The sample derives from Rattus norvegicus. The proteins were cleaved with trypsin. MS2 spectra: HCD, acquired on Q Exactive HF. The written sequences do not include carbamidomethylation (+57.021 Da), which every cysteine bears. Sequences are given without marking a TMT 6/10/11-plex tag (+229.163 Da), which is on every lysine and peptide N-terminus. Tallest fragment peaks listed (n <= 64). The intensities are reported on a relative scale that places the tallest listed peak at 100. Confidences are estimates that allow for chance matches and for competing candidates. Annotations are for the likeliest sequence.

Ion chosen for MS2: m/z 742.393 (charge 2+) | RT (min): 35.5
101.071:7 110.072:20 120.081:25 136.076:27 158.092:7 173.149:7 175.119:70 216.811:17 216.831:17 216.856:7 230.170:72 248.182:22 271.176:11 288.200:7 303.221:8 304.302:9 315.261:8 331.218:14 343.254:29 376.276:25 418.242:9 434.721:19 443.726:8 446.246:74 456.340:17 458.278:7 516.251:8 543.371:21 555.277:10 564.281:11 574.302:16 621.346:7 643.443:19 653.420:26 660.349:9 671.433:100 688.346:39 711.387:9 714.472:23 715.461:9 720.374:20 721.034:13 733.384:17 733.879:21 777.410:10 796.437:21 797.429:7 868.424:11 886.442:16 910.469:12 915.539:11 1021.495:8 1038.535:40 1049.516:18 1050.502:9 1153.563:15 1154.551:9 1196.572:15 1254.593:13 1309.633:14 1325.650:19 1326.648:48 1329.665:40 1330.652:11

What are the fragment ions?
175.119: y1; 288.200: y2; 796.437: y6; 910.469: y7; 1038.535: y8; 1153.563: y9; 331.218: b1; 446.246: b2; 574.302: b3; 688.346: b4; 886.442: b6; 1049.516: b7; 1196.572: b8; 158.092: y1-17; 271.176: y2-17; 1021.495: y8-17; 868.424: b6-18; 303.221: a1; 418.242: a2; 660.349: a4; 733.384: precursor-18^2+; 733.879: precursor-17^2+; 101.071: immonium Q; 120.081: immonium F; 136.076: immonium Y; 230.170: intact tag

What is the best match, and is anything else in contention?
TDQNPTYFLR (99%)

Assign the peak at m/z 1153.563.
m/z 1153.563 is due to y9, that is, the last 9 residues (DQNPTYFLR), charge 1+.

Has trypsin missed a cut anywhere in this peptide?
Missed sites: 0.